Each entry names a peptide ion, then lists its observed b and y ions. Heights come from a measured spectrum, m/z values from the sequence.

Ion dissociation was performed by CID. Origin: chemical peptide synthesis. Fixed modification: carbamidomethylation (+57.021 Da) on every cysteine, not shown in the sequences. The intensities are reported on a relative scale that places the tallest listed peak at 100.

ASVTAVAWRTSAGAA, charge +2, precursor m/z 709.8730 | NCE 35
218.1135:1 [y3]
258.1448:2 [b3]
289.1506:7 [y4]
359.1925:1 [b4]
376.1827:3 [y5]
410.2090:2 [y8^2+]
430.2296:3 [b5]
445.7276:1 [y9^2+]
471.7614:1 [b9^2+]
477.2303:8 [y6]
495.2618:1 [y10^2+]
522.2853:4 [b10^2+]
529.2980:7 [b6]
530.7803:2 [y11^2+]
565.8013:4 [b11^2+]
581.3042:4 [y12^2+]
600.3351:9 [b7]
601.3198:9 [b12^2+]
629.8306:29 [b13^2+]
630.8384:18 [y13^2+]
633.3315:19 [y7]
665.3491:100 [b14^2+]
674.3544:13 [y14^2+]
786.4145:5 [b8]
819.4108:25 [y8]
890.4479:27 [y9]
942.5156:18 [b9]
989.5163:12 [y10]
1043.5632:13 [b10]
1060.5535:3 [y11]
1130.5953:22 [b11]
1161.6011:3 [y12]
1201.6324:17 [b12]
1258.6538:3 [b13]

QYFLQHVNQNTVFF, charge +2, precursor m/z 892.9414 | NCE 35
313.1547:21 [y2]
412.2231:4 [y3]
439.1976:5 [b3]
513.2708:4 [y4]
552.2817:4 [b4]
579.7881:4 [b9^2+]
627.3137:5 [y5]
636.8096:5 [b10^2+]
673.8462:5 [y11^2+]
680.3402:11 [b5]
687.3335:41 [b11^2+]
736.8677:100 [b12^2+]
747.3804:2 [y12^2+]
755.3723:9 [y6]
810.4019:93 [b13^2+]
817.3992:7 [b6]
828.9121:2 [y13^2+]
869.4152:9 [y7]
916.4676:12 [b7]
1030.5105:12 [b8]
1105.5425:7 [y9]
1158.5691:18 [b9]
1233.6011:4 [y10]
1272.6119:11 [b10]
1346.6852:4 [y11]
1373.6597:11 [b11]
1472.7281:30 [b12]
1493.7535:4 [y12]

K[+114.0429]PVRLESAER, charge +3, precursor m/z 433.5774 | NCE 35
175.1190:6 [y1]
298.1874:4 [b4^2+]
304.1616:1 [y2]
340.1979:3 [b2]
352.6823:2 [y6^2+]
354.7294:3 [b5^2+]
375.1987:2 [y3]
419.2507:21 [b6^2+]
439.2664:1 [b3]
462.2307:17 [y4]
462.7667:5 [b7^2+]
480.2671:22 [y8^2+]
498.2853:2 [b8^2+]
528.7935:100 [y9^2+]
562.8066:8 [b9^2+]
591.2733:3 [y5]
595.3674:1 [b4]
704.3574:2 [y6]

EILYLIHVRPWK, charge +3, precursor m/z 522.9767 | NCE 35
215.6261:5 [y3^2+]
243.1339:5 [b2]
293.6766:2 [y4^2+]
343.2108:4 [y5^2+]
356.2180:1 [b3]
411.7403:38 [y6^2+]
430.2449:3 [y3]
468.2823:76 [y7^2+]
491.2920:1 [b8^2+]
524.8243:100 [y8^2+]
586.3460:3 [y4]
606.3560:78 [y9^2+]
662.8981:44 [y10^2+]
685.4144:4 [y5]
710.9086:9 [b11^2+]
719.4401:1 [y11^2+]
822.4733:3 [y6]

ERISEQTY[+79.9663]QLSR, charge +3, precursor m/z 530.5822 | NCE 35
175.1190:11 [y1]
200.1212:4 [b3^2+]
243.6372:5 [b4^2+]
252.1505:3 [y4^2+]
262.1510:49 [y2]
286.1510:4 [b2]
308.1585:3 [b5^2+]
372.1878:17 [b6^2+]
373.6653:15 [y5^2+]
375.2350:46 [y3]
399.2350:7 [b3]
422.7116:34 [b7^2+]
424.1891:71 [y6^2+]
486.2671:25 [b4]
488.2184:38 [y7^2+]
503.2936:100 [y4]
544.2264:54 [b8^2+]
552.7397:9 [y8^2+]
596.2557:11 [y9^2+]
608.2557:40 [b9^2+]
615.3097:34 [b5]
652.7977:8 [y10^2+]
664.7977:49 [b10^2+]
708.3138:16 [b11^2+]
743.3682:30 [b6]
746.3233:49 [y5]
844.4159:9 [b7]
847.3710:37 [y6]
1087.4456:6 [b8]
1215.5042:2 [b9]

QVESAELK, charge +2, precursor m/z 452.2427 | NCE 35
147.1128:14 [y1]
228.1343:8 [b2]
230.6419:2 [y4^2+]
260.1969:76 [y2]
274.1579:7 [y5^2+]
338.6792:19 [y6^2+]
357.1768:5 [b3]
388.2134:7 [y7^2+]
389.2395:82 [y3]
460.2766:33 [y4]
515.2460:2 [b5]
547.3086:100 [y5]
644.2886:7 [b6]
676.3512:47 [y6]
757.3727:7 [b7]
775.4196:2 [y7]

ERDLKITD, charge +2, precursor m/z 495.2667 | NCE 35
235.0925:72 [y2]
286.1510:5 [b2]
321.6821:2 [b5^2+]
348.1765:9 [y3]
378.2242:39 [b6^2+]
401.1779:34 [b3]
428.7480:100 [b7^2+]
430.7455:62 [y7^2+]
476.2715:6 [y4]
514.2620:16 [b4]
589.3555:20 [y5]
642.3569:80 [b5]
704.3825:6 [y6]
755.4410:83 [b6]
856.4887:2 [b7]

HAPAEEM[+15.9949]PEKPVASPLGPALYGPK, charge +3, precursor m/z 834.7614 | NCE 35
506.2358:3 [b5]
635.2784:2 [b6]
666.8163:1 [b12^2+]
683.8901:5 [y14^2+]
702.3348:2 [b13^2+]
745.4243:5 [y7]
747.9376:3 [y15^2+]
782.3138:9 [b7]
794.3772:3 [b15^2+]
802.4457:5 [y8]
860.9852:3 [y17^2+]
879.3665:2 [b8]
915.5298:1 [y9]
934.5029:3 [y18^2+]
999.0242:3 [y19^2+]
1008.4091:6 [b9]
1012.5826:13 [y10]
1063.5455:1 [y20^2+]
1099.6146:8 [y11]
1101.5486:2 [b21^2+]
1136.5040:3 [b10]
1147.5905:100 [y22^2+]
1170.6517:5 [y12]
1183.1090:4 [y23^2+]
1366.7729:9 [y14]

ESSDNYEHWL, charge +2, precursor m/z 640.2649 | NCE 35
217.0819:4 [b2]
318.1812:18 [y2]
419.1409:4 [b4]
431.1981:3 [y6^2+]
455.2401:90 [y3]
481.6779:14 [b8^2+]
488.7116:5 [y7^2+]
532.2276:24 [y8^2+]
533.1838:6 [b5]
574.7176:22 [b9^2+]
575.7437:14 [y9^2+]
584.2827:100 [y4]
696.2471:4 [b6]
747.3461:89 [y5]
825.2897:6 [b7]
861.3890:33 [y6]
962.3486:7 [b8]
976.4159:11 [y7]
1063.4480:19 [y8]
1148.4280:2 [b9]
1150.4800:1 [y9]

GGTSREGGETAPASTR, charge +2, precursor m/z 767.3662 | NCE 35
276.1666:4 [y2]
363.1987:7 [y3]
416.7116:2 [y8^2+]
434.2358:4 [y4]
459.2310:13 [b5]
531.2885:81 [y5]
538.2543:4 [y11^2+]
550.7520:4 [b12^2+]
586.2706:2 [b13^2+]
588.2736:22 [b6]
602.3256:24 [y6]
616.3049:6 [y12^2+]
629.7866:1 [b14^2+]
645.2951:6 [b7]
659.8209:25 [y13^2+]
702.3165:2 [b8]
703.3734:96 [y7]
710.3448:10 [y14^2+]
831.3591:48 [b9]
832.4159:9 [y8]
889.4374:20 [y9]
932.4068:15 [b10]
946.4589:64 [y10]
1003.4439:100 [b11]
1075.5015:51 [y11]
1100.4967:2 [b12]
1171.5338:18 [b13]
1258.5658:8 [b14]
1359.6135:15 [b15]